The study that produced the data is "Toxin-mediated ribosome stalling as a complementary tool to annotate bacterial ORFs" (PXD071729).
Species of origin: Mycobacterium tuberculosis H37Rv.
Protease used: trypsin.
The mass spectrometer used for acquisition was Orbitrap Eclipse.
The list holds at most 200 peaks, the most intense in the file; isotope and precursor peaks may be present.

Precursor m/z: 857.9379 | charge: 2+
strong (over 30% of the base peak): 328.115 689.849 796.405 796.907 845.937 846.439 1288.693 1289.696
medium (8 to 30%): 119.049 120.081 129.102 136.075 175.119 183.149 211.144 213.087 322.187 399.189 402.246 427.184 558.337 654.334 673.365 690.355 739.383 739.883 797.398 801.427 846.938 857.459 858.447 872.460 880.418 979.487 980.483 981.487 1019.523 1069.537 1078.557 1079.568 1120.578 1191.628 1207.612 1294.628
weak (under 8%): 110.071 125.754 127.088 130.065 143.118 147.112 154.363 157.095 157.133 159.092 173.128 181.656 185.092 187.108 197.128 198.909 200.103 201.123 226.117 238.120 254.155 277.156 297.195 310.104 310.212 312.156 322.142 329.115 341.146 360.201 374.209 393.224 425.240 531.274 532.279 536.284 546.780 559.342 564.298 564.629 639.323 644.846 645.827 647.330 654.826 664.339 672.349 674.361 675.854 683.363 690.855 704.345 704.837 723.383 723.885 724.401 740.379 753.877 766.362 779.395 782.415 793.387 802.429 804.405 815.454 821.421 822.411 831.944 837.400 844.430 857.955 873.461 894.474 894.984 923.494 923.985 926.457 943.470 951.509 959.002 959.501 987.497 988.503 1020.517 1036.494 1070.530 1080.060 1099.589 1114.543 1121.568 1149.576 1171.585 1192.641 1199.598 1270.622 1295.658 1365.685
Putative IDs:
1. DPDVPLVVSEVNFER - 99%
Modified residues: none; Molecular formula: C76H119N19O26; Error: +2.3 ppm; Explained intensity: 32%; Protein: Aspartate-semialdehyde dehydrogenase (asd, P9WNX5); Residues: 101-115; Protein's organism: Mycobacterium tuberculosis; Observed mass: 1713.861 Da; Order not shown by the fragments: D1-P2, P5-L6, V11-E14
Interpreted peaks: 120.081 = imm(F) | 175.119 = y1 | 185.092 = a2 | 213.087 = b2 | 310.104 = b3-H2O | 310.212 = internal VPL | 312.156 = internal PDV | 328.115 = b3 | 329.115 = b3+i | 399.189 = a4 | 425.240 = internal DVPL | 427.184 = b4 | 644.846 = y11(2+) | 664.339 = y5 | 793.387 = y6 | 880.418 = y7 | 979.487 = y8 | 980.483 = y8+i | 981.487 = y8+2i | 1078.557 = y9 | 1079.568 = y9+i | 1288.693 = y11 | 1289.696 = y11+i